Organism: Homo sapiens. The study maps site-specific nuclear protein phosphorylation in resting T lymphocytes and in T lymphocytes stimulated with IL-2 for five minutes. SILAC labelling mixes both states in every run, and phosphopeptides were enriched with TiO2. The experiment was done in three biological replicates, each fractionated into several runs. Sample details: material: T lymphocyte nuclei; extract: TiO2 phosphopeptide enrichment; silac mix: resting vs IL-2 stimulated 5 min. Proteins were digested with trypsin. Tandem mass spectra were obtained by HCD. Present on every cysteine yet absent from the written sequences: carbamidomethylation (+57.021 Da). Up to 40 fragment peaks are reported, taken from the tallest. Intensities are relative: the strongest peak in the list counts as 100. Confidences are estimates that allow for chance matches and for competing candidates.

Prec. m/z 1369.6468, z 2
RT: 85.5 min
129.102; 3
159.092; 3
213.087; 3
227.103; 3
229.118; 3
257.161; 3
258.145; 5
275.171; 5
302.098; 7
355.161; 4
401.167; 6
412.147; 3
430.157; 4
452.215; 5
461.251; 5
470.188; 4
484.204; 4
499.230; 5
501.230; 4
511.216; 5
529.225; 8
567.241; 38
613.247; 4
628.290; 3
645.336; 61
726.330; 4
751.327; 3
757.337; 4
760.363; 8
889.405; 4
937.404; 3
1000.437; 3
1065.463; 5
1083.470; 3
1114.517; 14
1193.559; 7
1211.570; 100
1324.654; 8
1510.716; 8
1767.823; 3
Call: VGAN[+0.9840]GEVETLEQGELPPQEDPSWQK
Certainty: secure
Elemental formula: C118H180N30O45
Theoretical neutral mass: 2737.2719 Da
Intensity explained: 90%
Backbone bonds with an ion: 13 of 24
Taxon: Homo sapiens
Measured neutral mass: 2737.279 Da
Peak assignments: 275.171 is y2, 461.251 is y3, 645.336 is y5, 760.363 is y6, 889.405 is y7, 1114.517 is y9, 1211.570 is y10, 1324.654 is y11, 1510.716 is y13, 1767.823 is y15, 529.225 is b6, 628.290 is b7, 757.337 is b8, 257.161 is y2-H2O, 258.145 is y2-NH3, 1000.437 is y8-NH3, 1193.559 is y10-H2O, 511.216 is b6-H2O, 129.102 is a2, 501.230 is a6, 213.087 is int DP, 229.118 is int EV, 302.098 is int N[+0.9840]GE, 355.161 is int PQE, 401.167 is int N[+0.9840]GEV, 452.215 is int PPQE, 470.188 is int PQED, 499.230 is int PSWQ, 567.241 is int PPQED, 159.092 is immonium W